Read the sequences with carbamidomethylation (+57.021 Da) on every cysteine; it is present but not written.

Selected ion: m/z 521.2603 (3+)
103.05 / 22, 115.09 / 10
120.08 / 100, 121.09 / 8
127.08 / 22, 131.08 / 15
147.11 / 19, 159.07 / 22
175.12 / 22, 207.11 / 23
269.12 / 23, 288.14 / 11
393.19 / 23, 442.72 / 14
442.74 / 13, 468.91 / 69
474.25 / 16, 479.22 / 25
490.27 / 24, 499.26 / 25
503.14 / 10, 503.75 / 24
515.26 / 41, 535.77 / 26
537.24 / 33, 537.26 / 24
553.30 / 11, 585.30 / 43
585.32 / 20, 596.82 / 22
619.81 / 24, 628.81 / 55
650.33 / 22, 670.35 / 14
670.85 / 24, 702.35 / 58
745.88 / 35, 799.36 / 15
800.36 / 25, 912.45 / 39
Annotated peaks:
- imm(F), 120.08
- y1, 175.12
- y5(2+), 269.12
- b3-H2O, 288.14
- y3, 393.19
- y9(2+), 479.22
- p-H2O(3+), 515.26
- y10(2+), 535.77
- y5, 537.24
- y11-CH4SO(2+), 553.30
- y11(2+), 585.30
- y12-CH4SO(2+), 596.82
- y12-H2O(2+), 619.81
- y12(2+), 628.81
- y6, 650.33
- y13-CH4SO(2+), 670.35
- y13(2+), 702.35
- b8, 799.36
- b9, 912.45
Top hit: ASFSVLGDILGSAM(+15.99)R plus a sodium ion in place of a proton (+21.982 Da), site not determined
Estimated confidence: 90%
Taxon: Bos taurus | Measured neutral mass: 1560.759 Da

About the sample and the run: Species: Homo sapiens. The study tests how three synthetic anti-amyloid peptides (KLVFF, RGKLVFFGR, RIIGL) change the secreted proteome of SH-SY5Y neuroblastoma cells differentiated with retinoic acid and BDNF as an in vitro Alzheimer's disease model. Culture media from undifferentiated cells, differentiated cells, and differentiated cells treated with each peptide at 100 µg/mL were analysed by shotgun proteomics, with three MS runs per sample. The sample: strain: SH-SY5Y; material: culture medium (secretome); treatment: none; medium: DMEM with 10% FBS; method: nanoLC ZenoTOF 7600 DDA. For digestion, trypsin was used. Precursors were fragmented using HCD.